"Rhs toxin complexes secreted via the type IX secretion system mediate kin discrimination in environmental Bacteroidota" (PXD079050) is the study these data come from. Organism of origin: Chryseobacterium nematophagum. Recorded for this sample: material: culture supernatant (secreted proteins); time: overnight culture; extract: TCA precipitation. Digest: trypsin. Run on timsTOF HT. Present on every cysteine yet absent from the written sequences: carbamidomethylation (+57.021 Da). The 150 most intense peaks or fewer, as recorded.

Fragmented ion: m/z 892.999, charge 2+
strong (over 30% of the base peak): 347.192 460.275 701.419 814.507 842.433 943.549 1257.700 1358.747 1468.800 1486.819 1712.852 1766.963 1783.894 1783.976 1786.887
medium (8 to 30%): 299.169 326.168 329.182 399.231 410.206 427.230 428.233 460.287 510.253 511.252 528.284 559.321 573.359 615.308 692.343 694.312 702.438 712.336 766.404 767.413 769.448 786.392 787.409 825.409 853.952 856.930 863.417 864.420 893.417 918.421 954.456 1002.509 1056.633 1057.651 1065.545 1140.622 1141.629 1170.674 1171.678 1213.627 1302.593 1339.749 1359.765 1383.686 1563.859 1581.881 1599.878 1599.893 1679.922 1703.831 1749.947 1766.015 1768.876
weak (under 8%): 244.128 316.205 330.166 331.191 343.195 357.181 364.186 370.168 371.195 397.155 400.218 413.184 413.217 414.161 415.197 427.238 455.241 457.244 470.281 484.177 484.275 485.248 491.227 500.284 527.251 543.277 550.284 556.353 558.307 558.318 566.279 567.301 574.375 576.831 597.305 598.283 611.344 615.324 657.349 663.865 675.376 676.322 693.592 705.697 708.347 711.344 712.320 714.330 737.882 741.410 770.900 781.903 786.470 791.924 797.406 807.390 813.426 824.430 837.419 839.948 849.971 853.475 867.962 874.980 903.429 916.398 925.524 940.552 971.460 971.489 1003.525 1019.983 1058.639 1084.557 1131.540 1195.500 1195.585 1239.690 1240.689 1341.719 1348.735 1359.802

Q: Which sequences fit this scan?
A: ANLQTSNIELQLLEAK
Conf.: 99%

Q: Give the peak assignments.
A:
347.19	y(3)+
460.28	y(4)+
573.36	y(5)+
701.42	y(6)+
814.51	y(7)+
943.55	y(8)+
1056.63	y(9)+
1170.67	y(10)+
1257.70	y(11)+
1358.75	y(12)+
1486.82	y(13)+
1599.89	y(14)+
299.17	b(3)+
427.23	b(4)+
528.28	b(5)+
615.31	b(6)+
842.43	b(8)+
971.49	b(9)+
1084.56	b(10)+
329.18	y(3)-H2O+
330.17	y(3)-NH3+
925.52	y(8)-H2O+
576.83	y(10)-H2O++
1239.69	y(11)-H2O+
1240.69	y(11)-NH3+
1341.72	y(12)-NH3+
1468.80	y(13)-H2O+
1581.88	y(14)-H2O+
791.92	y(14)-NH3++
410.21	b(4)-NH3+
597.31	b(6)-H2O+
598.28	b(6)-NH3+
711.34	b(7)-H2O+
712.34	b(7)-NH3+
824.43	b(8)-H2O+
825.41	b(8)-NH3+
954.46	b(9)-NH3+
1195.59	b(11)-NH3+
500.28	a(5)+
343.20	int. LQT
371.20	int. ELQ
484.28	int. IELQ
1171.68	y(10)+ M+1

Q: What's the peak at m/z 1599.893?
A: m/z 1599.893 is labelled y(14)+, which refers to the last 14 residues (LQTSNIELQLLEAK), charge 1+.

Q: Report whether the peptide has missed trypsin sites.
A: Zero missed sites.

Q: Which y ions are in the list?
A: y3, y4, y5, y6, y7, y8, y9, y10, y11, y12, y13 and y14.

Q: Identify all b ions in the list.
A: b3, b4, b5, b6, b8, b9 and b10.